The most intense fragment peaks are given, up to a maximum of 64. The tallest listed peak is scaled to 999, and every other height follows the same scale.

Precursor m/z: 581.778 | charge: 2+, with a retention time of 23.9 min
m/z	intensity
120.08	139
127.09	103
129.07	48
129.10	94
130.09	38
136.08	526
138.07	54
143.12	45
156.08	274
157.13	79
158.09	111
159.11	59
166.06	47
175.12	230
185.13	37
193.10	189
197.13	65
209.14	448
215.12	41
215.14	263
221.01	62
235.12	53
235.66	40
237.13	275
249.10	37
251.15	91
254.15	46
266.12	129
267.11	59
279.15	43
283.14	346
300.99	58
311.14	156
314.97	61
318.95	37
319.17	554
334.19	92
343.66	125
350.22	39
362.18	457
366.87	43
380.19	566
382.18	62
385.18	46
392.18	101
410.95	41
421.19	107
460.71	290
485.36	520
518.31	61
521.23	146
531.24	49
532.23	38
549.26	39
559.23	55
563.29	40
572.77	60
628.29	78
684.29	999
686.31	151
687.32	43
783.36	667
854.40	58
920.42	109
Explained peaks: 175.12 y1, 319.17 y3, 521.23 y5, 684.29 y6, 783.36 y7, 392.18 y7++, 920.42 y8, 460.71 y8++, 380.19 b3, 158.09 y1-NH3, 362.18 b3-H2O, 215.14 a2, 572.77 precursor-H2O++, 209.14 int(HV-CO), 237.13 int(HV), 251.15 int(IH), 350.22 int(IHV), 136.08 imm Y
Top hit: EIHVYSDSGR
Estimated probability: 99%
Formula: C49H75N15O18 | Monoisotopic mass: 1161.5415 Da | Bonds covered: 6 of 9 | Taxon: Salpingoeca rosetta | Measured neutral mass: 1161.541 Da

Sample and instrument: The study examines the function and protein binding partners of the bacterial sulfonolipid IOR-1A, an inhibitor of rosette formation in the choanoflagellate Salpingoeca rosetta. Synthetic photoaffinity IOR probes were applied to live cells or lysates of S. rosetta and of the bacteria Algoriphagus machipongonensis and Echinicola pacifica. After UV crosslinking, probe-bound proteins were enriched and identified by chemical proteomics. Photoaffinity probe (7.5 µM) labelling with UV crosslinking, then click chemistry to biotin-TAMRA. Streptavidin enrichment with on-bead trypsin/Lys-C digestion, or in-gel digestion. Nano-LC on a 50 cm C18 column, DDA on Q Exactive Plus/HF. The enzyme used for digestion was trypsin.